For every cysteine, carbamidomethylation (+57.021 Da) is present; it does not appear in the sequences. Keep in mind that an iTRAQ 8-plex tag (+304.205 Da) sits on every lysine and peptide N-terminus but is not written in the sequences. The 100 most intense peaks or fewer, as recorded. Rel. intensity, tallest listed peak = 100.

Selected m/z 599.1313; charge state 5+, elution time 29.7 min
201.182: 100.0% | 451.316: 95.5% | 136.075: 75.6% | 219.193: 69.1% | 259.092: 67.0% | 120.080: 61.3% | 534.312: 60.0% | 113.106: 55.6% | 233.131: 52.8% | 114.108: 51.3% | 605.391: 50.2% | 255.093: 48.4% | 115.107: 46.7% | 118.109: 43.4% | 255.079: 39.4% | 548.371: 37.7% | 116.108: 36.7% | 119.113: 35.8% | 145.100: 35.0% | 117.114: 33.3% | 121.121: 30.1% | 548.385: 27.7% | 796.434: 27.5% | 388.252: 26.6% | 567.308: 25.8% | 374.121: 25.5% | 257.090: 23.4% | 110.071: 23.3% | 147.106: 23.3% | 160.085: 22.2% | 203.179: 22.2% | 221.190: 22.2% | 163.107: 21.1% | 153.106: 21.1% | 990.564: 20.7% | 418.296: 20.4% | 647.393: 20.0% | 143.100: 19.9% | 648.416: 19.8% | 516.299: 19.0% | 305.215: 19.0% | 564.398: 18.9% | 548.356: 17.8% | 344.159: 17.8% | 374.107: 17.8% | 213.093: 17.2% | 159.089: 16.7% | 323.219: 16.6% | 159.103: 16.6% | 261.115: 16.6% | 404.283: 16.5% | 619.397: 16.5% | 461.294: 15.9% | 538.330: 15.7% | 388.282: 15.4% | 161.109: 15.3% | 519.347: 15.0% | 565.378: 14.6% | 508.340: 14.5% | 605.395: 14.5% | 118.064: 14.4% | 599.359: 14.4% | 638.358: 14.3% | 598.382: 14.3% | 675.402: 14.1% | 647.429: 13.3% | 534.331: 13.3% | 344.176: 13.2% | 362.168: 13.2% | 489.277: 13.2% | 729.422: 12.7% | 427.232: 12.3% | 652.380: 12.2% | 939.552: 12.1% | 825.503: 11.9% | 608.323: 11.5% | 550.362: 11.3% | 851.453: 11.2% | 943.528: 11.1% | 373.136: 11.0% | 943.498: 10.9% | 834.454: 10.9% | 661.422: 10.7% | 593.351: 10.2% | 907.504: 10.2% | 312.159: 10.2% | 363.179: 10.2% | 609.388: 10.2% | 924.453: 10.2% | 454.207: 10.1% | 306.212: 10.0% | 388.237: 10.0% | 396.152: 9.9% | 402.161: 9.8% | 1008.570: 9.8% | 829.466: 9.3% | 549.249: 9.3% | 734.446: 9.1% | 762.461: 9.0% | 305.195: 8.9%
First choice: TQLPYTYYSLPYCKPGK
Match confidence: confident
Formula: C119[13C]21H215N30[15N]3O36S; Error: -4.8 ppm; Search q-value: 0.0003; Measured neutral mass: 2990.620 Da; Order not shown by the fragments: T1-Q2, P4-Y5, S9-L10, P11-C13
Interpreted peaks: reporter at 113.106, reporter at 114.108, reporter at 115.107, reporter at 116.108, reporter at 117.114, reporter at 118.109, reporter at 119.113, reporter at 121.121, imm. Y at 136.075, internal PYT-H2O at 344.159, internal PYT at 362.168, y1 at 451.316, y2 at 508.340, b2-H2O at 516.299, y4^2 at 519.347, b2 at 534.312, y3 at 605.391, a3 at 619.397, b3 at 647.393, y7^2 at 729.422, y9^2 at 829.466, b5 at 907.504, b6-H2O at 990.564, b6 at 1008.570

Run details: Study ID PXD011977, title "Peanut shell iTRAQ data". The biological source of the sample is Arachis hypogaea. Conditions of this sample: run type: fraction series; material: shell; extract: high-pH reversed-phase peptide fraction; itraq channels: mixed treatment conditions. The protease here was trypsin. The peptides were measured on TripleTOF 5600.